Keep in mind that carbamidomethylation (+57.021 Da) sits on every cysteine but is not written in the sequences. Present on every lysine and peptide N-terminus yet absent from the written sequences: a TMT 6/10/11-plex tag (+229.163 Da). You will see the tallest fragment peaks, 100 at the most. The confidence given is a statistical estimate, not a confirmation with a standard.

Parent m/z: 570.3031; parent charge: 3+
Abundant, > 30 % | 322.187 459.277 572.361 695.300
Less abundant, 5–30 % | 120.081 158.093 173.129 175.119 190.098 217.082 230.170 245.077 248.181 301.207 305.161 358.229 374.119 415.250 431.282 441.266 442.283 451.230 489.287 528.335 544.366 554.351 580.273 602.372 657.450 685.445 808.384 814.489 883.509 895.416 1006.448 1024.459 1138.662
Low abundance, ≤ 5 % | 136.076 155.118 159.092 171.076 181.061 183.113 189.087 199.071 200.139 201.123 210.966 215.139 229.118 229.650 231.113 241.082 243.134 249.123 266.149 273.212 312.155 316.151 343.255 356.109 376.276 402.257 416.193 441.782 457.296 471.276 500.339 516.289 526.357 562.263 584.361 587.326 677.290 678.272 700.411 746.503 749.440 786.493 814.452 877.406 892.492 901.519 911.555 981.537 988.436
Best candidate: AGTLIESIDEEFR
Confidence: almost certain, 99%
Modified residues: only the fixed ones
Monoisotopic mass: 1707.8882 Da
Backbone bonds with an ion: 12 of 12
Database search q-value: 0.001
Precursor neutral mass: 1707.887 Da
Matched peaks: 572.361 b4; 459.277 b3; 695.300 y5; 322.187 y2; 120.081 imm. F; 544.366 a4; 580.273 y4; 685.445 b5; 175.119 y1; 895.416 y7; 431.282 a3; 173.129 int(SI-CO); 358.229 b2; 230.170 cleaved tag; 305.161 y2-NH3; 245.077 int(DE); 1024.459 y8; 554.351 b4-H2O; 441.266 b3-H2O; 814.489 b6; 451.230 y3; 158.093 y1-NH3; 883.509 b7-H2O; 808.384 y6; 657.450 a5; 1006.448 y8-H2O; 374.119 int(DEE); 301.207 b1; 217.082 int(ES); 562.263 y4-H2O; 199.071 int(ES-H2O); 243.134 int(IE); 201.123 int(SI); 901.519 b7; 678.272 y5-NH3; 229.118 int(ID); 273.212 a1; 215.139 int(TL); 316.151 int(SID); 786.493 a6; 356.109 int(DEE-H2O); 189.087 int(ES-CO); 183.113 int(SI-H2O); 677.290 y5-H2O; 877.406 y7-H2O

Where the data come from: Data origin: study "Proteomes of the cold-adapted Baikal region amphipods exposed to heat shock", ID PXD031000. The sample: organism: Eulimnogammarus verrucosus; material: whole body; mixed conditions: heat shock (24.6 °C, 24 h), control 6 °C before and after exposition, pooled reference. Digestion was done with trypsin. MS/MS acquired on Q Exactive. Peaks come from MaxQuant's processed lists, in which most multiply charged fragments are given as 1+.